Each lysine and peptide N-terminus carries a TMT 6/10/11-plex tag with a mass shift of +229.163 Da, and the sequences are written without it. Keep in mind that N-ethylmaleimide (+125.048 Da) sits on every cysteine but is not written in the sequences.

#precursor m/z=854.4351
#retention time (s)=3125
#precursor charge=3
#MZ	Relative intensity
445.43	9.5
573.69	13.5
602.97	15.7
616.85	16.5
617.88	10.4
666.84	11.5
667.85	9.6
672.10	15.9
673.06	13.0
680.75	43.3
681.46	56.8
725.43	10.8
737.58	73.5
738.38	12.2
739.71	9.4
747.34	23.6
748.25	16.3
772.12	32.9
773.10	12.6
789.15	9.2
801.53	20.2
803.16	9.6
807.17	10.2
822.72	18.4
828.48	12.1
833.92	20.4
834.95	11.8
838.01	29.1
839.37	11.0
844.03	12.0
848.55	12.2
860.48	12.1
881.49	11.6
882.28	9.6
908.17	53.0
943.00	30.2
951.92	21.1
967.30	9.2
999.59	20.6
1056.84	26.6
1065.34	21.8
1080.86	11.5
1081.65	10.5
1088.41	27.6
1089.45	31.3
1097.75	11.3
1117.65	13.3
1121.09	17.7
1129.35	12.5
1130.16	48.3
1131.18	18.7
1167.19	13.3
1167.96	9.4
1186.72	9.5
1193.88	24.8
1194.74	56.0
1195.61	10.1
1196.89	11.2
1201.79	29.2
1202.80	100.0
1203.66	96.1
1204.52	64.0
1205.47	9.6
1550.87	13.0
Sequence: SKNECSQLCLSLNEER
Match confidence: 99%
Modifications: only the fixed ones
Error: +6.5 ppm
Matched intensity: 22%
Cleavages seen: 8 of 15
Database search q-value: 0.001
Protein: Leucine zipper protein 1 (Luzp1, Q8R4U7)
Organism: Mus musculus
Measured neutral mass: 2560.283 Da
Peak annotations:
ion	m/z
y6	747.34
y7	860.48
y8	1088.41
y12++	822.72
b6++	616.85
b7++	680.75
b8++	737.58
b10++	908.17
b11++	951.92
b13++	1065.34
precursor-H2O+++	848.55

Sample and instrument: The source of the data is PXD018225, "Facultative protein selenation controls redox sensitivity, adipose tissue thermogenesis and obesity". The biological source of the sample is Mus musculus. Proteolysis: trypsin. Spectra from LTQ Orbitrap Velos, fragmentation method CID. Fragment masses are of low resolution, good to about 0.5 m/z.